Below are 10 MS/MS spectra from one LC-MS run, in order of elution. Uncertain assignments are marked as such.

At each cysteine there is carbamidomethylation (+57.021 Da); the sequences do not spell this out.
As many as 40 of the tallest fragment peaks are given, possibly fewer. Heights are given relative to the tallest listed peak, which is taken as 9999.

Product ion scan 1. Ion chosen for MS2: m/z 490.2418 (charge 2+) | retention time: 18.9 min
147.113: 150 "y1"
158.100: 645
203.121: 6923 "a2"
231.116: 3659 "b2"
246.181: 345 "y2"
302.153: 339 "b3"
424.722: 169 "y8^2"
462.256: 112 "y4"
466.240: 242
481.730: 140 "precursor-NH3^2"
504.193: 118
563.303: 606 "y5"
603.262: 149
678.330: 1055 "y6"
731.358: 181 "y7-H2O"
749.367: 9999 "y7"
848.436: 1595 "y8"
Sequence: MVADTSEVK (0.99)
Elemental formula: C40H70N10O16S | Order not shown by the fragments: S6-E7

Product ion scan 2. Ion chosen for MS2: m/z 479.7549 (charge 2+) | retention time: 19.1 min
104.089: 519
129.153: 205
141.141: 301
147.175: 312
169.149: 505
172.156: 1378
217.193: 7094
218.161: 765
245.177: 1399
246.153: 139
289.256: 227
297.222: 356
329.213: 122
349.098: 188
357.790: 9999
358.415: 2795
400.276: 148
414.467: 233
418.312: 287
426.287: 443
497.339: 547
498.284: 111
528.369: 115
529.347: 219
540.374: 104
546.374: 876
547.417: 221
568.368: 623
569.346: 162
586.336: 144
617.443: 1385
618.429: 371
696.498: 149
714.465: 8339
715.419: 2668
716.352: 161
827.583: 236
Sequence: MLPAQEAAK (0.60); or something else (0.40)

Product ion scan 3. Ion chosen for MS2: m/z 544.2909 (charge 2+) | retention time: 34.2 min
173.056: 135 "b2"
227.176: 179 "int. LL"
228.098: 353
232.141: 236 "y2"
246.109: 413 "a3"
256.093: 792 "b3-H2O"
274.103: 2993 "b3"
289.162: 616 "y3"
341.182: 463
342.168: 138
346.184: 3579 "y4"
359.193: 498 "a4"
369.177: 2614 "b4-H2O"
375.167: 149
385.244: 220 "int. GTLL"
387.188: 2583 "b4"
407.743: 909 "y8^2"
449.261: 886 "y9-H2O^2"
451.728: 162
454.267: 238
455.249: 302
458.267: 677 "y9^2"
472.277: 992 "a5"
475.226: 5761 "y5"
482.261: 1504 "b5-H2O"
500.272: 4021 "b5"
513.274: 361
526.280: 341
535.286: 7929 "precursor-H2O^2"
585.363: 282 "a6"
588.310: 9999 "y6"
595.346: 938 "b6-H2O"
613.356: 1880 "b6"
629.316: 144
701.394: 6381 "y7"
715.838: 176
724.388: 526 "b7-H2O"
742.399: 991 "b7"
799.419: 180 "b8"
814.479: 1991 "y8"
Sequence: DGTLLLEGGGR (0.99)
Elemental formula: C45H78N14O17 | Order not shown by the fragments: D1-G2, G10-R11

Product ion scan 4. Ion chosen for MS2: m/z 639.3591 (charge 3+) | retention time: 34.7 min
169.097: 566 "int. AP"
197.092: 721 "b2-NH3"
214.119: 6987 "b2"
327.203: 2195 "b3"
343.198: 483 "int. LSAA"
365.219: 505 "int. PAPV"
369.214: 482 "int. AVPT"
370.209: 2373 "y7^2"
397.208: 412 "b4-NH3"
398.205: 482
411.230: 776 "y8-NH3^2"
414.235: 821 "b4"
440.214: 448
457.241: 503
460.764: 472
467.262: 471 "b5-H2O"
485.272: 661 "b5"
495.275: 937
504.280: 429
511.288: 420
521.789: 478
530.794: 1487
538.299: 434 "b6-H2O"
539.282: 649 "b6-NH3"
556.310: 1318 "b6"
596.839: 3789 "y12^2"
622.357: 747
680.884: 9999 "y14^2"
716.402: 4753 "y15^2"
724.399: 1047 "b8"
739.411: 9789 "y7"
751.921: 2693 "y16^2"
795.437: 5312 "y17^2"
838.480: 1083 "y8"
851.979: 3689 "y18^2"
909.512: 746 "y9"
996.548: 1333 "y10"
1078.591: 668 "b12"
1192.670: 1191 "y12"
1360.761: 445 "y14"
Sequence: VNLSAAPAPVSAVPTGLHSK (0.99)
Elemental formula: C85H142N24O26 | Order not shown by the fragments: V1-N2, P7-A8, P9-V10, P14-K20

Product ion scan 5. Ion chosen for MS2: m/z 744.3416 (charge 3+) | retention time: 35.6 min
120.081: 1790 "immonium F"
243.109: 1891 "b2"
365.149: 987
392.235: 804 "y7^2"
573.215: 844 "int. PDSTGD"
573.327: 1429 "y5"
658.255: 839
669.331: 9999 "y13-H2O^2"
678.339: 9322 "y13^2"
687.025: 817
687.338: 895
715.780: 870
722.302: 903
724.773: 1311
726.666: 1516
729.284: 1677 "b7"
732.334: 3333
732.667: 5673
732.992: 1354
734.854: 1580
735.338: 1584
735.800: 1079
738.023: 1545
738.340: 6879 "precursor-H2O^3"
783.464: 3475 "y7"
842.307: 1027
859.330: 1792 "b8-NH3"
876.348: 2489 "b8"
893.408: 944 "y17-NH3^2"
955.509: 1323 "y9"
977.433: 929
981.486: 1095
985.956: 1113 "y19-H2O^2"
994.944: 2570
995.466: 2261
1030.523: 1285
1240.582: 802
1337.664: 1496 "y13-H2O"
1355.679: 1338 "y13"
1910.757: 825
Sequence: NQGEENGFPDSTGDPLPEISK (0.90)
Elemental formula: C94H143N25O38 | Order not shown by the fragments: N1-Q2, G3-G7, P9-T12, G13-D14, P15-L16, P17-K21

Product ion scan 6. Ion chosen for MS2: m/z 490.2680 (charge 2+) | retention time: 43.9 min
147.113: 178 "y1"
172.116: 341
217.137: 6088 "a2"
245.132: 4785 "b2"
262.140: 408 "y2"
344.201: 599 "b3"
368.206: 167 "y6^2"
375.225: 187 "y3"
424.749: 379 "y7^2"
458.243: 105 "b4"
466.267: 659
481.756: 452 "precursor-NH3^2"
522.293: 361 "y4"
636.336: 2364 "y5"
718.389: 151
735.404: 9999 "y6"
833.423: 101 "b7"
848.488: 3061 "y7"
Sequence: MLVNFLDK (0.99)
Elemental formula: C45H74N10O12S | Order not shown by the fragments: none

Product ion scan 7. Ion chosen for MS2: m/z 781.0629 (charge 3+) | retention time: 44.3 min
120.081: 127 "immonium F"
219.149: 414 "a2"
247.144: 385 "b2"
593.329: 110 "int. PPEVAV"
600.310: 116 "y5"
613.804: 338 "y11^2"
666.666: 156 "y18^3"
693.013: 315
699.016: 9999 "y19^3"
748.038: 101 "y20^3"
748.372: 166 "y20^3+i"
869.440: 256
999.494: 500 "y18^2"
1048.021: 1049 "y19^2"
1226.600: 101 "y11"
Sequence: VFPPEVAVFEPSEAEISHTQK (0.60); or something else (0.40)

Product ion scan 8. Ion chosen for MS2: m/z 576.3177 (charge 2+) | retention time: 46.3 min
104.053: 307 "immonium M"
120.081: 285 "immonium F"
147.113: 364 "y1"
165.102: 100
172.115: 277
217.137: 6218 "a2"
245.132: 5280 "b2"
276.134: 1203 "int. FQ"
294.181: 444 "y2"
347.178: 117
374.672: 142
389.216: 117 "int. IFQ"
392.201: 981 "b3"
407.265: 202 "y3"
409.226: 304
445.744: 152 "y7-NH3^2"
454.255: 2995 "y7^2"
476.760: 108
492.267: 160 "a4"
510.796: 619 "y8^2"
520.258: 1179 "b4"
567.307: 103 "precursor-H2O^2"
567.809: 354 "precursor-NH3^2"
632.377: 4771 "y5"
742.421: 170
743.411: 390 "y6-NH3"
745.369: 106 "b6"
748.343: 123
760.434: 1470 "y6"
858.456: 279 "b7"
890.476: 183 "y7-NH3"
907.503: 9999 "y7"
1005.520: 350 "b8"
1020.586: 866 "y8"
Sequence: MIFQPQLFK (0.99)
Elemental formula: C56H86N12O12S | Order not shown by the fragments: P5-Q6

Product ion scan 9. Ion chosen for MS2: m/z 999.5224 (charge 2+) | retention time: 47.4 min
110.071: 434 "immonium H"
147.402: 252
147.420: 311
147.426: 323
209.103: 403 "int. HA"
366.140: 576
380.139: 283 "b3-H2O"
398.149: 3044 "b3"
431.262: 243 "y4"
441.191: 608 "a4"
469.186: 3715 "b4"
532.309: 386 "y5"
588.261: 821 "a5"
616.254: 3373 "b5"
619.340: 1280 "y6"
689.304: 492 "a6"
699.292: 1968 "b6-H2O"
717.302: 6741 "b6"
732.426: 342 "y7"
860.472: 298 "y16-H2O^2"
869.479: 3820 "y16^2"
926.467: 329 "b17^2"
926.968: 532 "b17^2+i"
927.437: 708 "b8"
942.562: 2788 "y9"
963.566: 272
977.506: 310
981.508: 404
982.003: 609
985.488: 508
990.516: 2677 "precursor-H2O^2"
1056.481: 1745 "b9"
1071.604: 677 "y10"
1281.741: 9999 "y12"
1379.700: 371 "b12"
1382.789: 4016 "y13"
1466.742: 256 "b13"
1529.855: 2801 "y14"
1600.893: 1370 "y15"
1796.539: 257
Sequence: MEHAFTPLEPLLSTGNLK (0.99)
Elemental formula: C90H144N22O27S | Order not shown by the fragments: M1-E2, P7-L8, P10-L11, G15-L17

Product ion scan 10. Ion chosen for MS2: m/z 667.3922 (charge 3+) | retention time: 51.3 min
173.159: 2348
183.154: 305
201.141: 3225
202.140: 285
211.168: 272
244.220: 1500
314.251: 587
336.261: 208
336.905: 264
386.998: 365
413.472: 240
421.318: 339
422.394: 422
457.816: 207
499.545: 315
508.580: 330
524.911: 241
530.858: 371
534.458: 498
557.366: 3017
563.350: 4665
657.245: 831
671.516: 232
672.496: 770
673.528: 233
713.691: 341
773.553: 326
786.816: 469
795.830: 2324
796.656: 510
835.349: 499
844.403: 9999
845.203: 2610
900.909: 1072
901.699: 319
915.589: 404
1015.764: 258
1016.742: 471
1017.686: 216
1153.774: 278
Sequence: SLLPPLIIHTAATPMSLPK (0.60); or something else (0.40)

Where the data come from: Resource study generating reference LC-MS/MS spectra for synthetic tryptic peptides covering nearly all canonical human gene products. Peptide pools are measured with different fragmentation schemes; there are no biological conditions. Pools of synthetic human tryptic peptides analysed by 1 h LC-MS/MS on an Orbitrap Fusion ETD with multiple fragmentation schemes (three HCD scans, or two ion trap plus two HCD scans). Conditions of this sample: run type: standard. MS/MS fragmentation: HCD. No biological sample was used; the peptides were synthesised.